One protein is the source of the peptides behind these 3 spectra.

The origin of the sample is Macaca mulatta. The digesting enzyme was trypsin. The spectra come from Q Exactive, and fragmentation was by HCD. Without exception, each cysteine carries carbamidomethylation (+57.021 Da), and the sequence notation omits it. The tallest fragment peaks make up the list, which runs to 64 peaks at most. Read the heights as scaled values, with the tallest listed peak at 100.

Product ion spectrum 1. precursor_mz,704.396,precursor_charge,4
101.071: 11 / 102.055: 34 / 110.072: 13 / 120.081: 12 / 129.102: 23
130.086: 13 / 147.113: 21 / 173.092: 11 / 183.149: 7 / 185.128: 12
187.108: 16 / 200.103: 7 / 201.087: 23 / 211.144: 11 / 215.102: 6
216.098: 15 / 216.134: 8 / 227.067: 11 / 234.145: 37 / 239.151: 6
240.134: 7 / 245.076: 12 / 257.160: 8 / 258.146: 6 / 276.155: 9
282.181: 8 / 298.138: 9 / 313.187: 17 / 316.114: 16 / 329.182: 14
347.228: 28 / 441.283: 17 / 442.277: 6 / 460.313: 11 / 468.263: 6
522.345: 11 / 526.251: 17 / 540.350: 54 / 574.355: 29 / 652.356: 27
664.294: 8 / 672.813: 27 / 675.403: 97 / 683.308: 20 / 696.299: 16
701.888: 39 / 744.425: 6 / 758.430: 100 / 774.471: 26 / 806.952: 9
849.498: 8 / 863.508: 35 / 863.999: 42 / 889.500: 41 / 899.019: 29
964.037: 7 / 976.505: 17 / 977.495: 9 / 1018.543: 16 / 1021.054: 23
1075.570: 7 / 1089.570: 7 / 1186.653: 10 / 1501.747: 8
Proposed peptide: LAQKVPTADLEHVLPLAEDVTNILSK
Confidence: confident
Fragment annotation:
b14++: 758.430
y6: 675.403
b5: 540.350
y8: 889.500
b13++: 701.888
y2: 234.145
Imm-E: 102.055
b17++: 899.019
y5: 574.355
y3: 347.228
b12++: 652.356
y7: 774.471
internal-AE: 201.087
y1-H2O: 129.102
b19++: 1021.054
y1: 147.113
b4: 441.283
b3: 313.187
internal-PLAED: 526.251
internal-DV-CO: 187.108
y9: 1018.543
internal-AED: 316.114
internal-TN: 216.098
internal-TNI: 329.182
y1-NH3: 130.086
Imm-H: 110.072
b2: 185.128
internal-ED: 245.076
y4: 460.313
internal-ED-H2O: 227.067
b5-H2O: 522.345
Imm-Q: 101.071
internal-LP: 211.144
internal-TA: 173.092
b15++: 806.952
internal-QK: 257.160
internal-PLA: 282.181
y2-H2O: 216.134
internal-LP-CO: 183.149
y10: 1089.570
internal-AQ: 200.103
internal-DV: 215.102
b13+++: 468.263

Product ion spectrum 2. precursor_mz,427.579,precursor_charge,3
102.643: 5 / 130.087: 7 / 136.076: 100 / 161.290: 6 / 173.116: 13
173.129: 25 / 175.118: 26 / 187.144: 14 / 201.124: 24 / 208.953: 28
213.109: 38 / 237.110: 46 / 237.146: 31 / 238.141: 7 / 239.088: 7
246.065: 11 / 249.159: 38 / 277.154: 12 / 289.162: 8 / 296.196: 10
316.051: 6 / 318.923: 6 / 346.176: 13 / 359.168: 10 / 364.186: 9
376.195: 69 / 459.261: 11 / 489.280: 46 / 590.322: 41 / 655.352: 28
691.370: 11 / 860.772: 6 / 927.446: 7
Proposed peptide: YLSLLTTLSNR
Confidence: confident
Fragment annotation:
Imm-Y: 136.076
y3: 376.195
y4: 489.280
y5: 590.322
a2: 249.159
y1: 175.118
internal-LS-CO: 173.129
internal-LS: 201.124
b3-H2O: 346.176
b2: 277.154
b4-H2O: 459.261
y6: 691.370
y3-NH3: 359.168
b3: 364.186
y2: 289.162

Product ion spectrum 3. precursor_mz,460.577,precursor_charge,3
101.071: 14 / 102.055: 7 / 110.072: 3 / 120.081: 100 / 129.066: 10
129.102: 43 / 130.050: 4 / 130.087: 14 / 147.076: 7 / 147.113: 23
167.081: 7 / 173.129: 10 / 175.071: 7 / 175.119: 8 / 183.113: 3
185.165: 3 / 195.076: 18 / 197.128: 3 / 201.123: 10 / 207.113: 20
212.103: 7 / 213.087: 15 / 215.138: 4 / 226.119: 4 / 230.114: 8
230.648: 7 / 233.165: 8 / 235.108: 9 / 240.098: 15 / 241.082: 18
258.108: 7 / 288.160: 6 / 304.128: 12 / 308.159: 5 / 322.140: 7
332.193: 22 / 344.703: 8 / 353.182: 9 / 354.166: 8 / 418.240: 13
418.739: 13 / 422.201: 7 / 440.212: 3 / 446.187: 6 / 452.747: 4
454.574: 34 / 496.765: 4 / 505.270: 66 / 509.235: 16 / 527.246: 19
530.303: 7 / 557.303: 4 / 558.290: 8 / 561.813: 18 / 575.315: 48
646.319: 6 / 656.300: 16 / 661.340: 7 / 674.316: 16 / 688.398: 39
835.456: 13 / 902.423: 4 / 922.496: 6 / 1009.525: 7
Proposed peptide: QELSSFIDKGQK
Confidence: confident
Fragment annotation:
Imm-F: 120.081
y9++: 505.270
y5: 575.315
y1-H2O: 129.102
y6: 688.398
p-H2O+++: 454.574
y1: 147.113
y3: 332.193
internal-SF-CO: 207.113
b5-H2O: 527.246
b2-NH3: 241.082
y10++: 561.813
b6-H2O: 674.316
b2-H2O: 240.098
y1-NH3: 130.087
a1: 101.071
y7++ 13C: 418.739
y7++: 418.240
y7: 835.456
internal-SSF-H2O: 304.128
internal-LS-CO: 173.129
internal-LS: 201.123
b3-H2O: 353.182
internal-SF: 235.108
y5-NH3: 558.290
b3-NH3: 354.166
y6++: 344.703
a2: 230.114
internal-SS: 175.071
internal-SS-CO: 147.076
y4++: 230.648
internal-SSF: 322.140
y9: 1009.525
b2: 258.108
Imm-E: 102.055
y8: 922.496
y5++: 288.160
b8-H2O: 902.423
y8-H2O++: 452.747
y5-H2O: 557.303
b4-H2O: 440.212
internal-LS-H2O: 183.113

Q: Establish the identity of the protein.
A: Vitamin D-binding protein (GC, F6WR51).

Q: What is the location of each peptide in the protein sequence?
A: YLSLLTTLSNR (224-234), LAQKVPTADLEHVLPLAEDVTNILSK (255-280), QELSSFIDKGQK (410-421).

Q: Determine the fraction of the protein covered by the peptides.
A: Residue count: 49 covered of 509 total (10%).